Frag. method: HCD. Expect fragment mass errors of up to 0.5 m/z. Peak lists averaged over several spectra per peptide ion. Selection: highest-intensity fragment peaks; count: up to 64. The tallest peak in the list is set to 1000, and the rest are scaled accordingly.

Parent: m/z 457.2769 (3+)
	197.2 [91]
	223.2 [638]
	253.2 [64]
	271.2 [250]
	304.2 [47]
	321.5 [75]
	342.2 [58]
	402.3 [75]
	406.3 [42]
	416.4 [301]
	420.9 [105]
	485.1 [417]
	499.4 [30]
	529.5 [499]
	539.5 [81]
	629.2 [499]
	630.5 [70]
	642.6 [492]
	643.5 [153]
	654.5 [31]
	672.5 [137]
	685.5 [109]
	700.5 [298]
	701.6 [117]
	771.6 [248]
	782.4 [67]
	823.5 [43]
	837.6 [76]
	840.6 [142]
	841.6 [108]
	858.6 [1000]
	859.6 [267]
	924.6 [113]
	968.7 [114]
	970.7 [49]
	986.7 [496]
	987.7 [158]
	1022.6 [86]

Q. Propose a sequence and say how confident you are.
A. LGNVQSELLLRK - 99%

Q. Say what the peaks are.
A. 416.4: y3; 420.9: y7-H2O^2; 485.1: y8-H2O^2; 529.5: y4; 629.2: y11^2; 642.6: y5; 643.5: y5+i; 771.6: y6; 823.5: b8-H2O; 840.6: y7-H2O; 858.6: y7; 859.6: y7+i; 968.7: y8-H2O; 986.7: y8; 987.7: y8+i